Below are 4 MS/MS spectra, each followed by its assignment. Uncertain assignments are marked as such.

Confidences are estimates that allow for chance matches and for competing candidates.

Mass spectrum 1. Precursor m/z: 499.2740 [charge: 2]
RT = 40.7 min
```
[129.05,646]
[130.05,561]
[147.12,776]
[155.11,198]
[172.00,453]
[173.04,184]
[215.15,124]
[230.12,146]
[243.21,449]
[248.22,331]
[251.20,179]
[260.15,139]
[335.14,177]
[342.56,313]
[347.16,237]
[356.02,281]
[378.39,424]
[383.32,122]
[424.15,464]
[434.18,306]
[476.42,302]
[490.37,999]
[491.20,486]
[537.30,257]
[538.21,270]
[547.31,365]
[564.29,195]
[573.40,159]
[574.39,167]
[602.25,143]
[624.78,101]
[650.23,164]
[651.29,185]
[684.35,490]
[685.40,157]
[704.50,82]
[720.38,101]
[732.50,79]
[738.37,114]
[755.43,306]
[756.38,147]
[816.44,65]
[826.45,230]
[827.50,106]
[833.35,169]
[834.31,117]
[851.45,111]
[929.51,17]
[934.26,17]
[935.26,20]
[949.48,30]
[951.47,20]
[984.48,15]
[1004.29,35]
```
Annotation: 129.05 y1-H2O, 147.12 y1, 155.11 b2-NH3, 172.00 b2, 215.15 a3, 243.21 b3, 260.15 y2, 342.56 y6^2+, 347.16 y3, 378.39 y7^2+, 434.18 y4, 490.37 precursor-H2O^2+, 547.31 y5, 564.29 b6, 651.29 b7, 684.35 y6, 685.40 y6 13C, 720.38 b8-H2O, 738.37 b8 or y7-NH3, 755.43 y7, 756.38 y7 13C, 826.45 y8, 827.50 y8 13C, 833.35 b9-H2O, 834.31 b9-H2O 13C, 851.45 b9
Sequence: GNAAHLSSIK
Est. probability: 99%

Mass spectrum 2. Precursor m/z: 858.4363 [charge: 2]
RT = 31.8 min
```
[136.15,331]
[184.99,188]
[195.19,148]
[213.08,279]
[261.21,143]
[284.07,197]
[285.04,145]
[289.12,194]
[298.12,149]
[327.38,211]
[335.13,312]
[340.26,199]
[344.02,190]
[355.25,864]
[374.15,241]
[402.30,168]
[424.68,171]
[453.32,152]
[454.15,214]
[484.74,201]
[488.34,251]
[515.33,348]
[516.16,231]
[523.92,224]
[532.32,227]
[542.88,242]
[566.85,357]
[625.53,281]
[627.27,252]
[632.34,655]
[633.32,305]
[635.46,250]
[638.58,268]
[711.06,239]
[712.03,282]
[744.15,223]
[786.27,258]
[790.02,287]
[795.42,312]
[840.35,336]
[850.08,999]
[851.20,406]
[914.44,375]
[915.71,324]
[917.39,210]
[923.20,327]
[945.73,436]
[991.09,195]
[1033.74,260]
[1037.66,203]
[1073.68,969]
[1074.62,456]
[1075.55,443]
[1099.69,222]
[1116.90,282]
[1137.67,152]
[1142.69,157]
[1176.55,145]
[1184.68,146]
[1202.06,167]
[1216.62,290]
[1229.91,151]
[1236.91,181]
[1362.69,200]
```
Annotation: 184.99 a2, 195.19 b2-H2O, 213.08 b2, 284.07 b3, 335.13 y3, 355.25 b4, 515.33 b5, 542.88 b10^2+, 632.34 y6, 633.32 y6 13C, 1073.68 y10, 1074.62 y10 13C, 1184.68 y11-NH3
Sequence: (+26)-VSAAC(cam)QPESKPSISTK
Est. probability: 90%

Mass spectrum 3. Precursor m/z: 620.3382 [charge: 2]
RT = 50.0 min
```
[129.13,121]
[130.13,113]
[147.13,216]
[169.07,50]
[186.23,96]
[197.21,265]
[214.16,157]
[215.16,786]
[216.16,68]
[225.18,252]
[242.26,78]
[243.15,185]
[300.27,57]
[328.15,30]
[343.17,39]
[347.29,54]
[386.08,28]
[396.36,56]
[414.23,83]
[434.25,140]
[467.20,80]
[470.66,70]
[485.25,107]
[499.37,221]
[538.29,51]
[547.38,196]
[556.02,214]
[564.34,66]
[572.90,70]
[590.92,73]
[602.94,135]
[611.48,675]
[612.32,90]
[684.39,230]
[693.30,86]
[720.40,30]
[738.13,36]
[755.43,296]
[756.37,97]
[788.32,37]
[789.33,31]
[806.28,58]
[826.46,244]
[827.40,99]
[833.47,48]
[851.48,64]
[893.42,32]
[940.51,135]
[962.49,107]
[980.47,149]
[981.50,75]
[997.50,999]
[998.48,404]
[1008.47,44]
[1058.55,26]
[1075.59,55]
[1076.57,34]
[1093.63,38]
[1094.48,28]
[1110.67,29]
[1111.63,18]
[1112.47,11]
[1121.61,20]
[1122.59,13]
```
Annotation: 129.13 y1-H2O, 147.13 y1, 215.16 a2, 225.18 b2-H2O, 242.26 y2-H2O, 243.15 b2, 300.27 b3, 347.29 y3, 414.23 b4, 434.25 y4, 467.20 b5-H2O, 470.66 y9^2+, 485.25 b5, 499.37 y10^2+, 538.29 b6-H2O, 547.38 y5, 556.02 y11^2+, 611.48 precursor-H2O^2+, 684.39 y6, 693.30 b7, 755.43 y7, 756.37 y7 13C, 788.32 b8-H2O, 806.28 b8, 826.46 y8, 827.40 y8 13C, 893.42 b9, 940.51 y9, 962.49 b10-H2O, 980.47 b10, 981.50 b10 13C, 997.50 y10, 998.48 y10 13C, 1075.59 b11-H2O, 1110.67 y11, 1111.63 y11 13C
Sequence: (ac)-SLGNAAHLSSIK
Est. probability: 80%

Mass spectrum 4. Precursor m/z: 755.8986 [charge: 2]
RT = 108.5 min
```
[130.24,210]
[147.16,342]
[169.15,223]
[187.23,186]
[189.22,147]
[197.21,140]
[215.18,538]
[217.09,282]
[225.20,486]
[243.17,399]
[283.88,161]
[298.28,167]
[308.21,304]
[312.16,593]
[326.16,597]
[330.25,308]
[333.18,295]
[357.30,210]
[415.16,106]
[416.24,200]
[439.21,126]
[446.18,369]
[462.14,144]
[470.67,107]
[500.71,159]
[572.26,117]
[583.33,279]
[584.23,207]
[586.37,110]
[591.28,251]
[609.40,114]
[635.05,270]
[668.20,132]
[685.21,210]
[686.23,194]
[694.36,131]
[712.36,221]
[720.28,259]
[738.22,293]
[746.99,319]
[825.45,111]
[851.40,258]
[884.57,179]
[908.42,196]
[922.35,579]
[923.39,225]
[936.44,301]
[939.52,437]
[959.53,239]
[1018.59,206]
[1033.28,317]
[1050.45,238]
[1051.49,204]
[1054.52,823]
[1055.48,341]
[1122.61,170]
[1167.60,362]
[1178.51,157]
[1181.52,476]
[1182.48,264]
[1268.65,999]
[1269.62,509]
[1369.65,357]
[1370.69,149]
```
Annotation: 147.16 y1, 215.18 a2, 225.20 b2-H2O, 243.17 b2, 326.16 b3-H2O, 333.18 y2, 439.21 b4-H2O, 446.18 y3, 572.26 b5, 583.33 y4, 635.05 y10^2+, 694.36 y5-H2O, 712.36 y5, 746.99 precursor-H2O^2+, 825.45 y6, 939.52 y7, 1054.52 y8, 1055.48 y8 13C, 1167.60 y9, 1178.51 b10, 1268.65 y10, 1269.62 y10 13C, 1369.65 y11, 1370.69 y11 13C
Sequence: (ac)-VTTLDNLEHLWK
Est. probability: 90%

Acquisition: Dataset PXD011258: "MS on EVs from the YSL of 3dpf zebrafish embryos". Origin (species): Danio rerio. The study characterises extracellular vesicles (exosomes) in zebrafish using CD63-pHluorin as a marker. EVs from cultured zebrafish fibroblasts were profiled first. Then EVs from dissociated 3 dpf embryos expressing CD63-pHluorin in the yolk syncytial layer were enriched by GFP-trap and compared with a background pull-down from non-expressing control embryos. Embryos dissociated with collagenase I; exosomes isolated from supernatant by ultracentrifugation; GFP-trap enrichment; nanoLC C18 100 min gradient on Orbitrap Fusion, HCD with ion trap MS2. Digestion enzyme: trypsin. Spectra from LTQ Orbitrap, fragmentation method HCD. Low-resolution MS/MS; allow 0.5 m/z on fragment masses.